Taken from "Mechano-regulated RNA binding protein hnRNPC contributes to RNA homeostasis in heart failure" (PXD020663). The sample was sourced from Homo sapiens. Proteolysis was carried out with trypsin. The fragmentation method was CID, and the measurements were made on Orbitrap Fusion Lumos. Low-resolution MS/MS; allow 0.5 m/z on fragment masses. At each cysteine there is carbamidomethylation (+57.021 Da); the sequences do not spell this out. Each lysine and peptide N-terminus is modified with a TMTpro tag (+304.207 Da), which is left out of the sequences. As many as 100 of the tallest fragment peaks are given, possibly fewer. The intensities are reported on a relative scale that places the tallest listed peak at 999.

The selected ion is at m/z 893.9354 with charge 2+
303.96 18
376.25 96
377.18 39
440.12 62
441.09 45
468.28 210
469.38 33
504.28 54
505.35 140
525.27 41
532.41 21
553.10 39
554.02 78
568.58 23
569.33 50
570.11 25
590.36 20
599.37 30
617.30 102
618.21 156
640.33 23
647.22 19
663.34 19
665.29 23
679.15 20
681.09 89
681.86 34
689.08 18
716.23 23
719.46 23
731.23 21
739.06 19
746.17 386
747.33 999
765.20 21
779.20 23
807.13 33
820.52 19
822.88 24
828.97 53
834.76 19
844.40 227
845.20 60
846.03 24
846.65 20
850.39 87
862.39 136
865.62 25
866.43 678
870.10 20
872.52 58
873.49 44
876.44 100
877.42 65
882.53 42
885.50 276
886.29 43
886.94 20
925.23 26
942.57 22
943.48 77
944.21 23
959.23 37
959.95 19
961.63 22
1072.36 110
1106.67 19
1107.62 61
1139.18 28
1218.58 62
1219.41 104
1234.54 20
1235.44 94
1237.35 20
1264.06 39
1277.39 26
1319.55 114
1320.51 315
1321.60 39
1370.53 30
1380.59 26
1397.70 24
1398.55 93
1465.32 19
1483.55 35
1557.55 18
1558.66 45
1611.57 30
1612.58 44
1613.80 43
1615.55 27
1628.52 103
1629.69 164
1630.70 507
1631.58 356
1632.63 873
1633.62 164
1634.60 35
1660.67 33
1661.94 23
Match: YTFENFQYQSR
Reliability: 90%
Modified residues: only the fixed ones | Calculated mass: 1785.8647 Da | Matched intensity: 9% | Taxon: Homo sapiens | Measured neutral mass: 1785.856 Da | Residues the ladder does not order: E4-F6, Q9-S10
Fragment assignments:
a1	440.12
b1	468.28
b1 13C	469.38
y4	553.10
b2	569.33
y5-H2O	663.34
y5	681.09
b3	716.23
y9	1218.58
b7	1234.54
y10	1319.55
b8-NH3	1380.59
b8	1397.70
b10	1612.58